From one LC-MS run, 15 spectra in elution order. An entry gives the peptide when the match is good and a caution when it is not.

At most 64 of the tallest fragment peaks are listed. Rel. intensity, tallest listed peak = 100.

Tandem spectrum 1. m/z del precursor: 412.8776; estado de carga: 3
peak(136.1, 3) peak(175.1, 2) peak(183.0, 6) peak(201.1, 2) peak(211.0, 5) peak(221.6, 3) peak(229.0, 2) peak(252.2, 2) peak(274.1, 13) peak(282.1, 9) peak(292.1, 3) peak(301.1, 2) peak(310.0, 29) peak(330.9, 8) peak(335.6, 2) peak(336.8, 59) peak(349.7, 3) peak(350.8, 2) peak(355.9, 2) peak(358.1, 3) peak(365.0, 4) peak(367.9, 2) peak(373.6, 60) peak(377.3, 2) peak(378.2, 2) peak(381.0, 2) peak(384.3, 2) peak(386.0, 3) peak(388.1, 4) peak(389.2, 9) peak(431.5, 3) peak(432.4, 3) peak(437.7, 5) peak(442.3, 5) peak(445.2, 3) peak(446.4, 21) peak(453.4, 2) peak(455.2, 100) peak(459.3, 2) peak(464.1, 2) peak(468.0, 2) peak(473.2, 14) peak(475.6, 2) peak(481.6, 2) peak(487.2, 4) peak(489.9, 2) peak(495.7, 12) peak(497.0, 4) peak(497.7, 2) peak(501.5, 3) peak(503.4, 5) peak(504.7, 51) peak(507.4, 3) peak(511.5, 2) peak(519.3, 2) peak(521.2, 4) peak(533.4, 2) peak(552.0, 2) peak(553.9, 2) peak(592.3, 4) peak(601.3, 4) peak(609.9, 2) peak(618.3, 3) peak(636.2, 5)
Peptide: EVVYKN(+0.98)NDVR
Conf.: confident, 98%
Calculated mass: 1235.6146 Da | Order not shown by the fragments: E1-V2, N6-N7, V9-R10
Peak annotations: y7 2+ at 455.2 | y6 2+ at 373.6 | y8 3+ at 336.8 | y8 2+ at 504.7 | y7-H2O 2+ at 446.4 | b4-H2O or b8-H2O 2+ at 473.2 | y2 at 274.1 | y8-H2O 2+ at 495.7 | y3 at 389.2 | imm Y at 136.1 | y5 at 618.3 | a2 at 201.1

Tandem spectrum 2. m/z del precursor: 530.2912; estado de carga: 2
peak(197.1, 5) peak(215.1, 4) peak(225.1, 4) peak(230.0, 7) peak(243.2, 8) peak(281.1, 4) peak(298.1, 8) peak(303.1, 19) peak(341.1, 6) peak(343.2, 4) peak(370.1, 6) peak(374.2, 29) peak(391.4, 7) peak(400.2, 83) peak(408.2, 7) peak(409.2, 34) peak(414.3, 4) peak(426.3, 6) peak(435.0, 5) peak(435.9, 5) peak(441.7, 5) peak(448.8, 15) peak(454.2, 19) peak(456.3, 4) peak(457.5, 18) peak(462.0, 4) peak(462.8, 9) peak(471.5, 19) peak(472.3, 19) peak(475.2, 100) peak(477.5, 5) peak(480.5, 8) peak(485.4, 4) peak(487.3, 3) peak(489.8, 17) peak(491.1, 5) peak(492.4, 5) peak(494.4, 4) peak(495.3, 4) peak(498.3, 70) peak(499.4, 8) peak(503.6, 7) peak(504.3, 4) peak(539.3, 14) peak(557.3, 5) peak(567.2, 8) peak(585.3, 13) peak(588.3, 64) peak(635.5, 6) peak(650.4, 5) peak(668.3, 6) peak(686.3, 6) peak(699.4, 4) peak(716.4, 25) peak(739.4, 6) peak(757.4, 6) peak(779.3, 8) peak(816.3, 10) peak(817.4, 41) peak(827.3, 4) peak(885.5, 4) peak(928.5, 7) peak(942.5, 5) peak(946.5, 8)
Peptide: IT(+27.99)TQITAGAR
Conf.: leaning, 70%
Competing matches: (+27.99)-ITTQITAGAR, doubtful, 20%
Localization is not certain.
Peak annotations, taking the likeliest candidate: y5 at 475.2 | y8-H2O 2+ at 400.2 | y6 at 588.3 | y8 at 817.4 | y8 2+ at 409.2 | y4 at 374.2 | y7 at 716.4 | b4-H2O at 454.2 | y3 at 303.1 | b5 at 585.3 | b5-H2O at 567.2 | y9 at 946.5 | b2 at 243.2 | y9-H2O at 928.5 | b6 at 686.3 | b6-H2O at 668.3 | b7-H2O at 739.4 | b7 at 757.4 | a5 at 557.3 | a2 at 215.1 | b2-H2O at 225.1 | b9 at 885.5 | y7-NH3 at 699.4

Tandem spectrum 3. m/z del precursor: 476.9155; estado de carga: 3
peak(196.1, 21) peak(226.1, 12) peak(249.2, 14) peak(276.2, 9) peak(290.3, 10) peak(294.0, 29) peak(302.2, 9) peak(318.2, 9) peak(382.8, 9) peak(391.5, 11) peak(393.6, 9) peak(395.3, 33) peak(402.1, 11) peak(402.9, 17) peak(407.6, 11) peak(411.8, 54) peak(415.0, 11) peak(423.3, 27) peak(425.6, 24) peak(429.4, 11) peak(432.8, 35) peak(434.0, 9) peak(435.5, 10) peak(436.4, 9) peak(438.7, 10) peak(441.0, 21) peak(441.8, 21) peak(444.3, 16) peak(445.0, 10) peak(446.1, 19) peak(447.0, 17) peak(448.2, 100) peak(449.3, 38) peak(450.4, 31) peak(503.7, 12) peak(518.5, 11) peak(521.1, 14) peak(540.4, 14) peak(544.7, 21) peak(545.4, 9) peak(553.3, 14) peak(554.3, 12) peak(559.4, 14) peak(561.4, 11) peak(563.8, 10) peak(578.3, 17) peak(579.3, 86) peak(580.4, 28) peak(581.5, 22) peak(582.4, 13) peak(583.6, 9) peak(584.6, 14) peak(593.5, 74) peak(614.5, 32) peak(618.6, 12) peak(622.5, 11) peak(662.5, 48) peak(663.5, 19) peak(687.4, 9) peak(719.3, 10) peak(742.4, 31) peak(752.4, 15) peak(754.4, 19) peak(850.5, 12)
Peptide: SK(+27.99)GKEEYIATFK
Conf.: tentative, 40%
Competing matches: (+27.99)-SKGKEEYIATFK, doubtful, 35%; S(+27.99)KGKEEYIATFK, doubtful, 10%; none of these, doubtful, 15%
Localization is not certain.
Peak annotations, taking the likeliest candidate: y11 3+ or y4-H2O at 448.2 | y5 at 579.3 | y10 2+ at 593.5 | y3 at 395.3 | y6 at 742.4 | y2 at 294.0 | y5 isotope at 580.4 | b7 2+ at 425.6 | b2-H2O at 226.1 | b7 at 850.5 | y2-H2O at 276.2 | b6 at 687.4

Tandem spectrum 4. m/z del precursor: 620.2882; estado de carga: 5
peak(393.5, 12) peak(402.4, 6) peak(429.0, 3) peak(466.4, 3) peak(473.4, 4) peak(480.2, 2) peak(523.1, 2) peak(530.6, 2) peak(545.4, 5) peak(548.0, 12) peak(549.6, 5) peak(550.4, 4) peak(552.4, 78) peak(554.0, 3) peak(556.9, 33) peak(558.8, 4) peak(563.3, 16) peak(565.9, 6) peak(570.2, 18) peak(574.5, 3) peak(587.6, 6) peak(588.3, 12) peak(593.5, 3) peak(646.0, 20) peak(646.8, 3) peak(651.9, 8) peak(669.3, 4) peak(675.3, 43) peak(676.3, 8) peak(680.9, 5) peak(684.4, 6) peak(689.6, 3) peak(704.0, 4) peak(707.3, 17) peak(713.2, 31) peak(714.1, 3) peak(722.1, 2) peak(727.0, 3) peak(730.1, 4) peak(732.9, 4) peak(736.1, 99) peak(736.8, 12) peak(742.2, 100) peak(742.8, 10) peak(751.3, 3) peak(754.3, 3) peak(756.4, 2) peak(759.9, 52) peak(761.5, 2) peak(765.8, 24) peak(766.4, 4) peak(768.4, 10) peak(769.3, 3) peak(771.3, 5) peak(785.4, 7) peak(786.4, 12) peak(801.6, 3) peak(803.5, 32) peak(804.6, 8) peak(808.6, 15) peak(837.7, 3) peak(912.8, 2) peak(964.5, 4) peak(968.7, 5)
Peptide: NRDEGSYHVDESRNYISNSAQSN(+0.98)GAVVK
Conf.: leaning, 80%
Competing matches: none of these, doubtful, 20%
Peak annotations: b19 3+ at 742.2 | y7 at 675.3 | y8 at 803.5 | b18 3+ at 713.2 | b20 3+ at 765.8 | b16 3+ at 646.0 | y6-H2O or y16 3+ at 570.2 | b21 3+ at 808.6 | y6 at 588.3 | y8-NH3 at 786.4 | y8 isotope at 804.6 | b11 2+ at 651.9 | y7 isotope at 676.3 | y8-H2O at 785.4 | y5 at 473.4

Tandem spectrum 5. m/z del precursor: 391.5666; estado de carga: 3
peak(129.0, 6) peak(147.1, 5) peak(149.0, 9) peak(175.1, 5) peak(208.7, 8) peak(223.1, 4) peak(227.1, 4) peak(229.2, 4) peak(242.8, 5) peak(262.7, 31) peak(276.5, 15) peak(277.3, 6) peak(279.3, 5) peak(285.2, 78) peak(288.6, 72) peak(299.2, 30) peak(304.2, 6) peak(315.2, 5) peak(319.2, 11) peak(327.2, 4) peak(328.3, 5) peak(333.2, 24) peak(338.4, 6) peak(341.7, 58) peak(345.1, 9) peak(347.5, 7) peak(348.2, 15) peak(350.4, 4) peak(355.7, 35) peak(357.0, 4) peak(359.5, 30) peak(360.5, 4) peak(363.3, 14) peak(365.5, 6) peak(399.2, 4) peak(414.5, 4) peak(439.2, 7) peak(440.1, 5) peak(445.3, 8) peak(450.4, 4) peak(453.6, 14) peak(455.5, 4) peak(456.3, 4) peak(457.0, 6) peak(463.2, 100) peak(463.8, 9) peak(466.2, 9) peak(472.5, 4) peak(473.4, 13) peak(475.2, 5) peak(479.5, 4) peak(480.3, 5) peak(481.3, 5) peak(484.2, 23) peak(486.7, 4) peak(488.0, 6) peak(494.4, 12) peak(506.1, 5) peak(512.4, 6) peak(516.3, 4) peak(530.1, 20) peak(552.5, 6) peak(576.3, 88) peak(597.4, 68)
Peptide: LKELILS(+27.99)SNK
Conf.: leaning, 70%
Competing matches: LKELILSS(+27.99)NK, doubtful, 15%
Localization is not certain.
Peak annotations, taking the likeliest candidate: y4 at 463.2 | y5 at 576.3 | y5 2+ at 288.6 | b5 at 597.4 | b6 2+ at 355.7 | b5 2+ at 299.2 | b4 at 484.2 | y9 2+ at 530.1 | y3 at 348.2 | y6 2+ at 345.1 | y8 2+ or b4-H2O at 466.2 | y4-H2O at 445.3 | y1-H2O at 129.0 | y1 at 147.1

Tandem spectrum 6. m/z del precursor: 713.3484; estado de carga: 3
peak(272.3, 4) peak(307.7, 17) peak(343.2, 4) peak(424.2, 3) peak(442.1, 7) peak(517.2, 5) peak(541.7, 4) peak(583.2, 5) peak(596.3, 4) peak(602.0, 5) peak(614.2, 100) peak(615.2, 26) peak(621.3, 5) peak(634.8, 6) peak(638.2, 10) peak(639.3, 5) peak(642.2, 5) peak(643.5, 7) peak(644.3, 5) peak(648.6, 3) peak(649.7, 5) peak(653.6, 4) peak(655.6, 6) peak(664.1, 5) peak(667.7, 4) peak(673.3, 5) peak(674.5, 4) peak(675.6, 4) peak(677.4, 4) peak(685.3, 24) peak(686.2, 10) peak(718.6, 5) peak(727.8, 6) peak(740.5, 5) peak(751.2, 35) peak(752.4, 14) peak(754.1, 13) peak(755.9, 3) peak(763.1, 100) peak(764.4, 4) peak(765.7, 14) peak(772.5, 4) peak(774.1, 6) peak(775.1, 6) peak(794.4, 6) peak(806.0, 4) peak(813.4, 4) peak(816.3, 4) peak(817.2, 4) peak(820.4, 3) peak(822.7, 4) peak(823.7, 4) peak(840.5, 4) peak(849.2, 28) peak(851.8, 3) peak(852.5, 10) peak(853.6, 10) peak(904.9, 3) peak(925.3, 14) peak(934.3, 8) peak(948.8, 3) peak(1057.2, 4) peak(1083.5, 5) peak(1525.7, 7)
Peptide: GPASEPVLTQTS(+27.99)EQAPSSAPR
Conf.: leaning, 75%
Competing matches: GPASEPVLTQT(+27.99)SEQAPSSAPR, doubtful, 15%; none of these, doubtful, 10%
Localization is not certain.
Peak annotations, taking the likeliest candidate: b15 2+ at 763.1 | y6 at 614.2 | b8 or y14 2+ at 751.2 | y16 2+ at 849.2 | y6 isotope at 615.2 | y7 at 685.3 | y6 2+ at 307.7 | y9-NH3 or b19-H2O 2+ at 925.3 | b15-H2O 2+ at 754.1 | b9 at 852.5 | y7 isotope at 686.2 | b7 at 638.2 | b19 2+ at 934.3 | b5 at 442.1 | b7 isotope at 639.3 | y5 at 517.2 | y8 at 813.4 | y6-H2O at 596.3 | y2 at 272.3 | b5-H2O at 424.2

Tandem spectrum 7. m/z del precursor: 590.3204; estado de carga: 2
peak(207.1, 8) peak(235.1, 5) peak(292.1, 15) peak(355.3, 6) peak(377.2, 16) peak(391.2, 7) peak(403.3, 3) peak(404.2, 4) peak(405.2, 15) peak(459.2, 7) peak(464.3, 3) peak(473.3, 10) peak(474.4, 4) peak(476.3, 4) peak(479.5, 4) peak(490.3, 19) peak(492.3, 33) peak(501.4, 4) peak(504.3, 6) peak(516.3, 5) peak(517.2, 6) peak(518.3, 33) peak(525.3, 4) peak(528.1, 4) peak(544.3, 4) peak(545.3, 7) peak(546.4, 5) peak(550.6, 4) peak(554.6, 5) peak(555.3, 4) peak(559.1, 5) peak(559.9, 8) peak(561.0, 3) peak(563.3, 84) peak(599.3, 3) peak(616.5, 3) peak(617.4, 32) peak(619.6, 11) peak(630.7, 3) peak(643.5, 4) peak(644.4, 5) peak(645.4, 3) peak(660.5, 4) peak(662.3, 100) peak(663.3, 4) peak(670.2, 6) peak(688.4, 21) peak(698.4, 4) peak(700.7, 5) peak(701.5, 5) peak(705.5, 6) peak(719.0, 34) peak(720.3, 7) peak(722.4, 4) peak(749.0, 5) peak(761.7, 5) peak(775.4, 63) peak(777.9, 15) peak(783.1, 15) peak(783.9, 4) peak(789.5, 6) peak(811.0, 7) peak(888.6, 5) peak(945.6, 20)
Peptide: AYGLLVATTS(+27.99)R
Conf.: tentative, 55%
Competing matches: AYGLLVATT(+27.99)SR, doubtful, 35%
Localization is not certain.
Peak annotations, taking the likeliest candidate: y6 at 662.3 | y5 at 563.3 | y7 at 775.4 | y4 at 492.3 | b5 at 518.3 | b6 at 617.4 | b7 at 688.4 | y9 at 945.6 | a5 at 490.3 | a4 at 377.2 | b3 at 292.1 | b4 at 405.2 | y9 2+ at 473.3 | a2 at 207.1 | y3 at 391.2 | y5-H2O at 545.3 | b8 at 789.5 | b2 at 235.1 | y6 isotope at 663.3 | b6-H2O at 599.3

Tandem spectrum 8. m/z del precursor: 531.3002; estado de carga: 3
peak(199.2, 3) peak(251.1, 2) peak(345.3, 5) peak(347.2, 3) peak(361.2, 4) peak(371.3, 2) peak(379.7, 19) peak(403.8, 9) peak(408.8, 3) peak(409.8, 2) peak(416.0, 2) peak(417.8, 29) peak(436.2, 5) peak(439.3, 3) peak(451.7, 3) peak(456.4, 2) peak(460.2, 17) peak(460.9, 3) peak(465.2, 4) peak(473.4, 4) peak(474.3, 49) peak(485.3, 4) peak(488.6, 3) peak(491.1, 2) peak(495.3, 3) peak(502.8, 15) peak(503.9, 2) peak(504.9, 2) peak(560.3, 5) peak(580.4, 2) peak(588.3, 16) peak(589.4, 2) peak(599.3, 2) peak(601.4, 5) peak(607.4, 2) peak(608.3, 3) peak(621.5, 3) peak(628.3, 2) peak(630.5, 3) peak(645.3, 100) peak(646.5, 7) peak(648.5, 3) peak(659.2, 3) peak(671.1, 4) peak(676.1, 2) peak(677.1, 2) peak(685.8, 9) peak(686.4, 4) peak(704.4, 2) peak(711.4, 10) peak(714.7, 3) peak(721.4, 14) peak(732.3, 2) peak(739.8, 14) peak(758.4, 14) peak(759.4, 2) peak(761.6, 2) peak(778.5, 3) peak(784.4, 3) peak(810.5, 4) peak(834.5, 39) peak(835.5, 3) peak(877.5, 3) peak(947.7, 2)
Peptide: LGERPPALLGS(+27.99)QGLR
Conf.: fairly confident, 90%
Calculated mass: 1590.8842 Da | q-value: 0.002 | Order not shown by the fragments: E3-A7, G13-R15
Peak annotations: y6 at 645.3 | b9 2+ at 474.3 | b8 at 834.5 | b8 2+ at 417.8 | y7 2+ at 379.7 | y5 at 588.3 | b10 2+ at 502.8 | b7 at 721.4 | y7 at 758.4 | y14 2+ at 739.8 | y13 2+ at 711.4 | y3 at 345.3 | y4 at 473.4 | b7 2+ at 361.2 | b8 isotope at 835.5 | y6-NH3 at 628.3 | y5 isotope at 589.4 | y7 isotope at 759.4 | b9 at 947.7

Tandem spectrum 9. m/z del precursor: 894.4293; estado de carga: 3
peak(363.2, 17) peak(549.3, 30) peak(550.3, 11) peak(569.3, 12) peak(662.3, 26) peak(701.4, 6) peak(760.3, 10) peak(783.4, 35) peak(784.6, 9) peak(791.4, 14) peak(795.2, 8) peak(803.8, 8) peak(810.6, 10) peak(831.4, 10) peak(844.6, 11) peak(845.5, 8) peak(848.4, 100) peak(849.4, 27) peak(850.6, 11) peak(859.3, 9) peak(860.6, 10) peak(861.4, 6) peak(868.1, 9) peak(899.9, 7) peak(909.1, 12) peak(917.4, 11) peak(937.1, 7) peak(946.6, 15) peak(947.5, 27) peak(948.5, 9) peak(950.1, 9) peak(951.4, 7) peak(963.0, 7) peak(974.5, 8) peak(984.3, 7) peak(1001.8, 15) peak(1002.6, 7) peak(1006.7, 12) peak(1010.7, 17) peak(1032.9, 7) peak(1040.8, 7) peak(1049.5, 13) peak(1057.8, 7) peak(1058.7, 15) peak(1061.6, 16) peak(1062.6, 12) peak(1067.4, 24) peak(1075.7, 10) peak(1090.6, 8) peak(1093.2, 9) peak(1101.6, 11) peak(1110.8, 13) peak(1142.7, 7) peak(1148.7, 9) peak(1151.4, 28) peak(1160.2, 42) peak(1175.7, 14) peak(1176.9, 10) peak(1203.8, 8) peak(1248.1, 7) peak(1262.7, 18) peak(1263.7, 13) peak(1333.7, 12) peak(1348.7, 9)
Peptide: TPRDEAIYEC(+71.04)VASNNVGEISVSTR
Conf.: leaning, 70%
Competing matches: none of these, doubtful, 30%
Peak annotations: y8 at 848.4 | b21 2+ at 1160.2 | b7 at 783.4 | y5 at 549.3 | y8 isotope at 849.4 | y9 at 947.5 | y6 at 662.3 | y12 at 1262.7 | b18 2+ at 1010.7 | y3 at 363.2 | y10 at 1061.6 | y11 at 1175.7 | y7 at 791.4 | b20 2+ at 1110.8 | y12 isotope at 1263.7 | y10 isotope at 1062.6 | y13 at 1333.7 | y18 2+ at 1006.7 | y5 isotope at 550.3 | b20-H2O 2+ at 1101.6 | b16 2+ at 917.4 | y8-NH3 at 831.4 | y11 isotope at 1176.9 | y17 2+ at 950.1 | b7 isotope at 784.6 | b15 2+ at 868.1 | y9 isotope at 948.5 | b11 at 1348.7 | b22 2+ at 1203.8 | y15 2+ at 803.8 | b17-H2O 2+ at 937.1 | b12-H2O 2+ at 701.4

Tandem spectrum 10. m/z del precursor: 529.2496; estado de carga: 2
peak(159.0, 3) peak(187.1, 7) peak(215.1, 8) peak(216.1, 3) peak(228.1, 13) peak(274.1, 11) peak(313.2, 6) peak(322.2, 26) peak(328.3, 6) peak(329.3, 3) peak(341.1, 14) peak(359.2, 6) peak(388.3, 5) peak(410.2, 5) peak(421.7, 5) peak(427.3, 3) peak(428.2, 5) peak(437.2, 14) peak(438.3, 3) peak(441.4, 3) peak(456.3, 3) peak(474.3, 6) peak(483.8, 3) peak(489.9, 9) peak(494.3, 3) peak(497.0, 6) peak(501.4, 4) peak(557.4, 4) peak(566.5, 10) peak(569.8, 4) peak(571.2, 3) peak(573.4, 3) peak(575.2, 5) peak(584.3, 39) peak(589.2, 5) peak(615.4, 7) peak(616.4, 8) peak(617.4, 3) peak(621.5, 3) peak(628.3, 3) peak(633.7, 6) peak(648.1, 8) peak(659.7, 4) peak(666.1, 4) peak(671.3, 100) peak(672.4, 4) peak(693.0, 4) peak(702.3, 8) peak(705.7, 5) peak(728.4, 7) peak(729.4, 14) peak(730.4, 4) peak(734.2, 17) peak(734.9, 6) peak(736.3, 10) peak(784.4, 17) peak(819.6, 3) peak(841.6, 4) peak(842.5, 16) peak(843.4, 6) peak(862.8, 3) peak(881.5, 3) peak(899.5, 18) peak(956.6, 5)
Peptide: TGS(+27.99)ISFDFR
Conf.: fairly confident, 85%
Competing matches: none of these, doubtful, 15%
Calculated mass: 1056.4876 Da | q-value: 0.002 | Order not shown by the fragments: T1-G2, F8-R9
Peak annotations: y5 at 671.3 | y4 at 584.3 | y2 at 322.2 | y7 at 899.5 | y6 at 784.4 | y3 at 437.2 | b3 at 274.1 | b7 at 736.3 | a4 at 359.2 | b5 at 474.3 | y5 isotope at 672.4 | y3 isotope at 438.3 | b2 at 159.0

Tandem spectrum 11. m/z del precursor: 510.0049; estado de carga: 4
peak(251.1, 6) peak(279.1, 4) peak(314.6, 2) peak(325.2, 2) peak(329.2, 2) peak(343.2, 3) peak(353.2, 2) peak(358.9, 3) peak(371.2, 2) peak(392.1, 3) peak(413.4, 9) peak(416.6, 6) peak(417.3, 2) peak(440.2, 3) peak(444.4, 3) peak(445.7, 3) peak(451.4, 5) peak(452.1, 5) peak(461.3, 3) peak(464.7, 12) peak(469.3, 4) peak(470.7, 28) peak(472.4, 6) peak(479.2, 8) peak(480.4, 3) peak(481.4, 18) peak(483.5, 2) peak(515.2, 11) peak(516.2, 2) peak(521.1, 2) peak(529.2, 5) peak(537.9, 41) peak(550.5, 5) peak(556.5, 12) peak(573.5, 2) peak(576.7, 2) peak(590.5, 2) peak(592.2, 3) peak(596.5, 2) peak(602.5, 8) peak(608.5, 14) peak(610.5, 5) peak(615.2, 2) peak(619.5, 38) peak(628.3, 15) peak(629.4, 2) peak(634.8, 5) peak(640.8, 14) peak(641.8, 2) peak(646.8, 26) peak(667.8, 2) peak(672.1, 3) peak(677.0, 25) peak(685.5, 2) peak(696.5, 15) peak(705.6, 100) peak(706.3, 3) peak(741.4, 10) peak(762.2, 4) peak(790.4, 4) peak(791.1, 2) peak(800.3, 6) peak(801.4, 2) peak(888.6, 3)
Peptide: VD(-18.01)SSSGLGDYLELHIHQGK
Conf.: doubtful, 30%
Competing matches: VDS(-18.01)SSGLGDYLELHIHQGK, doubtful, 25%; VDSS(-18.01)SGLGDYLELHIHQGK, doubtful, 25%; VDSSS(-18.01)GLGDYLELHIHQGK, doubtful, 5%
Localization is not certain.
Peak annotations, taking the likeliest candidate: y12 2+ at 705.6 | y9 2+ at 537.9 | y10 2+ at 619.5 | y12 3+ at 470.7 | y18 3+ at 646.8 | y11 2+ at 677.0 | y8 2+ at 481.4 | y12-H2O 2+ at 696.5 | b7 at 628.3 | y15 3+ at 556.5 | b6 at 515.2 | y10 3+ at 413.4 | b9 at 800.3 | y14 2+ at 790.4 | y4 at 469.3 | b5-H2O at 440.2 | b6 isotope at 516.2 | b9 isotope at 801.4 | b7 isotope at 629.4

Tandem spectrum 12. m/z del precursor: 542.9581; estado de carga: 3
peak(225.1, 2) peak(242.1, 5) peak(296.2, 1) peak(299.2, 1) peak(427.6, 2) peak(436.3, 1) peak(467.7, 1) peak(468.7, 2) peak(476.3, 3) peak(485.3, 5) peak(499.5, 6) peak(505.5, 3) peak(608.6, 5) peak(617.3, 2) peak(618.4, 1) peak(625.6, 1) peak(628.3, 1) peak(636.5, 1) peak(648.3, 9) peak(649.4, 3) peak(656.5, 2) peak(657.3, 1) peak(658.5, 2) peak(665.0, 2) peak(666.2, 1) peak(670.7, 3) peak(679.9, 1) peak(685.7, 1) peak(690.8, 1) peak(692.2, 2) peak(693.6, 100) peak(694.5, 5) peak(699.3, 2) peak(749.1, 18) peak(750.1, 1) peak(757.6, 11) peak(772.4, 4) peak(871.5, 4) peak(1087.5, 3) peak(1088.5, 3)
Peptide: LQGLKPNS(+27.99)LYYFR
Conf.: fairly confident, 85%
Competing matches: none of these, doubtful, 15%
Calculated mass: 1625.8566 Da | Order not shown by the fragments: G3-L4, P6-L9, Y11-R13
Peak annotations: y11 2+ at 693.6 | y12 2+ at 757.6 | y4 at 648.3 | y3 at 485.3 | b2 at 242.1 | y9 2+ at 608.6 | y8 at 1087.5 | y4 isotope at 649.4 | y12 3+ at 505.5 | y8 isotope at 1088.5

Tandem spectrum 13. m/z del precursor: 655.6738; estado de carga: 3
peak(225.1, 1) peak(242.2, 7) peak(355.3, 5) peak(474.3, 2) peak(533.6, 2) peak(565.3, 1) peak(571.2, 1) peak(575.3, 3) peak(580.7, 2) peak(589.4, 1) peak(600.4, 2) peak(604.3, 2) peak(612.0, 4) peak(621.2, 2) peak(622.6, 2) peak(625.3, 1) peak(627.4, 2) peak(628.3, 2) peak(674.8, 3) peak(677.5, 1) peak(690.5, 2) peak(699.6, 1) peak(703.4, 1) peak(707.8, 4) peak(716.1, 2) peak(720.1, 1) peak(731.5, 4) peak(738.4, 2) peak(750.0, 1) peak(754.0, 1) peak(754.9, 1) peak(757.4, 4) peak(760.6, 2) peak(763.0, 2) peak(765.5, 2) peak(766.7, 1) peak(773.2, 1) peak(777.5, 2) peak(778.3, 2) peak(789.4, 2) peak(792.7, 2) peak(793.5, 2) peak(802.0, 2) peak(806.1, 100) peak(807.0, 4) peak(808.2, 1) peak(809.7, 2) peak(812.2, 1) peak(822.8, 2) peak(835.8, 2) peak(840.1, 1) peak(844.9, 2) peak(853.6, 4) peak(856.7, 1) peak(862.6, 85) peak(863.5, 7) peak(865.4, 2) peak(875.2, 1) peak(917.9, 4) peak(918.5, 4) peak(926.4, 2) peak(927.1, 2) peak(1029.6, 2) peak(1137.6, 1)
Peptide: IQLPVVMHT(+27.99)EAEDVSLR
Conf.: leaning, 75%
Competing matches: none of these, doubtful, 25%
Peak annotations: y14 2+ at 806.1 | y15 2+ at 862.6 | b2 at 242.2 | b3 at 355.3 | y13 2+ at 757.4 | y12 2+ at 707.8 | y15-H2O 2+ at 853.6 | y15 3+ at 575.3 | y16 2+ at 926.4

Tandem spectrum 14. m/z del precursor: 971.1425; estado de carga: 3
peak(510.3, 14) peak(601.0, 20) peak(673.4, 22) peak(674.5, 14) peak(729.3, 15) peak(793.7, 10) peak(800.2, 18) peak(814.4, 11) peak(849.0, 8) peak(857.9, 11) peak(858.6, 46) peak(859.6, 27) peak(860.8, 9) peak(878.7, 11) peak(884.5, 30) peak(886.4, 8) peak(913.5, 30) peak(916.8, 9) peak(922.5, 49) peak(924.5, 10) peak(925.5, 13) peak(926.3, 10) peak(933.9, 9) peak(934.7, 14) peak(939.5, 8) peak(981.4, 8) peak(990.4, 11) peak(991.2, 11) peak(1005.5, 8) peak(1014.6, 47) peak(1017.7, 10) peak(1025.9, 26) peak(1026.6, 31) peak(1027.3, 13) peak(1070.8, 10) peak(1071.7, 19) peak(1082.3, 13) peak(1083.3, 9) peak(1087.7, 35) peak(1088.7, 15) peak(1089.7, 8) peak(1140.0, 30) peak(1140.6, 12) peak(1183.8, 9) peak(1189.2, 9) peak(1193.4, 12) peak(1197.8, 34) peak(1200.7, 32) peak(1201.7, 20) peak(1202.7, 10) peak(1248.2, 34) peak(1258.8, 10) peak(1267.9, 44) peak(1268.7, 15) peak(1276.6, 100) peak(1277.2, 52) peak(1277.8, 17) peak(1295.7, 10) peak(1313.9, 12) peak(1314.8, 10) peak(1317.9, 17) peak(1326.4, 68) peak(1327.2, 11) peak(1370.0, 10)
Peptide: no confident match

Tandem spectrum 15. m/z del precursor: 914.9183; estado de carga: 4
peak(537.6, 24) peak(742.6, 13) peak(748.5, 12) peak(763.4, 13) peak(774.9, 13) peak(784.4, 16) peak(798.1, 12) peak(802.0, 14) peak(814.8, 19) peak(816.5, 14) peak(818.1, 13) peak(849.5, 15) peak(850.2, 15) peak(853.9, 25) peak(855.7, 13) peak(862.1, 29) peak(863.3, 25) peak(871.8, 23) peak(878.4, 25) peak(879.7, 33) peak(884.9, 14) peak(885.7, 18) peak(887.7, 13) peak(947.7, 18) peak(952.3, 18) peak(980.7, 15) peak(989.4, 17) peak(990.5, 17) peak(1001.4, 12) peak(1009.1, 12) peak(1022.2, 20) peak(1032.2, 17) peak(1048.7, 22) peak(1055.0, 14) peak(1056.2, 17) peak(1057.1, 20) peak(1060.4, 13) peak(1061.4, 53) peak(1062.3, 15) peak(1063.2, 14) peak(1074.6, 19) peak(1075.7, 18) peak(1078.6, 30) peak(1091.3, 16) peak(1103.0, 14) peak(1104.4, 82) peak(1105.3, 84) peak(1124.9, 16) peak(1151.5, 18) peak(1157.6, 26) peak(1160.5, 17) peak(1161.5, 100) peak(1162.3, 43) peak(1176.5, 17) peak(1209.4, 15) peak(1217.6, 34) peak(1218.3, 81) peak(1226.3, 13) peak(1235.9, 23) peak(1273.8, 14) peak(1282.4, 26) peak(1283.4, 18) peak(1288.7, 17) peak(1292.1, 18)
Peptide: no peptide assigned

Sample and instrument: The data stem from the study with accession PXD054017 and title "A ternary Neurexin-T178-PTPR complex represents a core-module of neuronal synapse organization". Species listed for the study: Mus musculus and Rattus norvegicus. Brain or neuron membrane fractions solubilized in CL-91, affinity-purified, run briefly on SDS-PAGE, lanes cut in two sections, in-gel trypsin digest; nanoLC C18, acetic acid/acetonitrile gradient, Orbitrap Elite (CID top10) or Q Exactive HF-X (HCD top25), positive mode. Sample conditions: material: brain membrane fraction; treatment: affinity purification with anti-NRX1-3; method: Orbitrap Elite, CID top10. Protein cleavage by trypsin. Fragmentation technique: CID. MS2 resolution: low (0.5 m/z tolerance).